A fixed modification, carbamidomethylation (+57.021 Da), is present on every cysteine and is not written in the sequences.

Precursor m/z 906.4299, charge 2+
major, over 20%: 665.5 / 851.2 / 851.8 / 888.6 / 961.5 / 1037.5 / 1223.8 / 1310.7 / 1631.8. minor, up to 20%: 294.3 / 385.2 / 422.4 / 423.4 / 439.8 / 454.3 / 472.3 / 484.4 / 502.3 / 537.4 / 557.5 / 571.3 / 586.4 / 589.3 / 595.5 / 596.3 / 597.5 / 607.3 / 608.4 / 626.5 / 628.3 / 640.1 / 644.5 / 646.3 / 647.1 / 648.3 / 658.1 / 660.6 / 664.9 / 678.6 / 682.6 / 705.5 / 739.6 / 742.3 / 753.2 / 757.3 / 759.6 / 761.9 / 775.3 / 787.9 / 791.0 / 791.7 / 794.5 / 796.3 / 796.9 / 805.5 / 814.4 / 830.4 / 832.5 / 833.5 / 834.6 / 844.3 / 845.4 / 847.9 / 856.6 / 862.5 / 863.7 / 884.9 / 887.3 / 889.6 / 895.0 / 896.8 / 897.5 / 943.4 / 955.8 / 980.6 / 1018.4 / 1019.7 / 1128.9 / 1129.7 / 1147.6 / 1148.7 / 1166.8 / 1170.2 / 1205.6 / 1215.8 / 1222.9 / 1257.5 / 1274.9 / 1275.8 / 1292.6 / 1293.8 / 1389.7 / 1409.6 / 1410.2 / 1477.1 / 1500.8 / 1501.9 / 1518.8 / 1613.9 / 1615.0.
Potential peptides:
1. AMSLVSGEGEGEQNEIR[Label:13C(6)] (0.99)
Modifications: a heavy SILAC label on R17; Chemical formula: C66[13C]6H120N22O30S; Intensity explained: 57%; Backbone bonds with an ion: 14 of 16; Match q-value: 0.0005; Protein: Inositol 1,4,5-trisphosphate-gated calcium channel ITPR3 (Itpr3, P70227); Species: Mus musculus; Observed mass: 1810.845 Da; Residues whose order the peaks leave open: A1-M2, S3-L4
Identified fragments: 294.3 (y2), 423.4 (y3), 537.4 (y4), 665.5 (y5), 794.5 (y6), 980.6 (y8), 1037.5 (y9), 1166.8 (y10), 1223.8 (y11), 1310.7 (y12), 1409.6 (y13), 705.5 (y13++), 805.5 (y15++), 502.3 (b5), 589.3 (b6), 775.3 (b8), 832.5 (b9), 961.5 (b10), 1147.6 (b12), 1275.8 (b13), 1389.7 (b14), 1518.8 (b15), 1631.8 (b16), 1205.6 (y11-H2O), 1292.6 (y12-H2O), 484.4 (b5-H2O), 571.3 (b6-H2O), 628.3 (b7-H2O), 814.4 (b9-H2O), 1613.9 (b16-H2O), 1148.7 (b12 M+1), 1293.8 (y12-H2O M+1), 1615.0 (b16-H2O M+1)

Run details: The sample was obtained from Mus musculus. The protease used was trypsin. Which instrument? LTQ Orbitrap. The fragment scans are low resolution (about ±0.5 m/z).